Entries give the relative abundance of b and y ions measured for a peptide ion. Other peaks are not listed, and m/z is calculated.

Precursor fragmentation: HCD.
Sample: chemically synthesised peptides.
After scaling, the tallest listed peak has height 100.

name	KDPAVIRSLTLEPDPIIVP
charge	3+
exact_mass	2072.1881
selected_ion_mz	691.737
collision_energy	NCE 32
Product m/z	Abund	label
116.07	71	y1
215.14	33	y2
244.13	13	b2
597.86	6	b11²⁺
662.39	24	b12²⁺
768.43	88	b14²⁺
816.95	57	b15²⁺
873.49	100	b16²⁺
930.04	33	b17²⁺
979.57	7	b18²⁺
1323.76	11	b12
1535.84	8	b14
//

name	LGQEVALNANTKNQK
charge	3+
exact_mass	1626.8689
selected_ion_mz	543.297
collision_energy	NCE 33
Product m/z	Abund	label
138.09	1	y2²⁺
147.11	21	y1
171.11	54	b2
195.11	1	y3²⁺
275.17	9	y2
299.17	49	b3
309.68	3	y5²⁺
366.70	5	y6²⁺
389.21	34	y3
402.22	12	y7²⁺
428.21	20	b4
459.24	47	y8²⁺
515.79	54	y9²⁺
517.31	16	y4
527.28	5	b5
551.30	100	y10²⁺
598.32	9	b6
600.84	51	y11²⁺
618.36	21	y5
620.34	1	b12²⁺
665.36	35	y12²⁺
711.40	2	b7
729.39	6	y13²⁺
732.40	29	y6
741.39	2	b14²⁺
757.90	41	y14²⁺
803.44	31	y7
825.45	1	b8
917.48	49	y8
1030.56	22	y9
1101.60	29	y10
1200.67	6	y11
1329.71	4	y12
//

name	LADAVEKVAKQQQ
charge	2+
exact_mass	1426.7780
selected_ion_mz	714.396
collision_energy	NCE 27
Product m/z	Abund	label
147.08	36	y1
185.13	31	b2
275.14	42	y2
300.16	73	b3
371.19	88	b4
403.19	32	y3
415.25	3	y7²⁺
470.26	56	b5
479.77	7	y8²⁺
529.30	17	y9²⁺
531.29	60	y4
564.82	62	y10²⁺
577.33	19	b11²⁺
599.30	37	b6
602.33	86	y5
622.34	68	y11²⁺
641.36	99	b12²⁺
657.85	38	y12²⁺
701.39	76	y6
727.40	21	b7
826.47	75	b8
829.49	64	y7
897.50	66	b9
958.53	100	y8
1025.60	32	b10
1057.60	36	y9
1128.64	8	y10
1153.66	45	b11
1243.66	12	y11
1281.72	16	b12
//

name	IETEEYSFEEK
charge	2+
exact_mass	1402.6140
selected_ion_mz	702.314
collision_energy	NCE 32
Product m/z	Abund	label
147.11	87	y1
243.13	100	b2
276.16	31	y2
405.20	37	y3
552.27	29	y4
639.30	64	y5
802.36	61	y6
931.40	60	y7
1161.49	87	y9
//

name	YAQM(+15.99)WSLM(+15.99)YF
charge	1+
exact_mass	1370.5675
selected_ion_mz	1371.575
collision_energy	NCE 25
Product m/z	Abund	label
363.17	12	b3
476.18	9	y3
510.20	39	b4
589.27	8	y4
676.30	7	y5
696.28	62	b5
783.31	47	b6
862.38	40	y6
896.40	53	b7
1009.42	22	y7
1043.43	100	b8
1137.47	17	y8
1206.50	53	b9
//

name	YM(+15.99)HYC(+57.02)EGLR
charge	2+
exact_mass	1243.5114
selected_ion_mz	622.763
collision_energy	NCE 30
Product m/z	Abund	label
175.12	14	y1
311.11	4	b2
345.22	11	y3
448.16	7	b3
467.71	100	y7²⁺
474.27	4	y4
541.23	17	y8²⁺
634.30	36	y5
797.36	53	y6
934.42	62	y7
//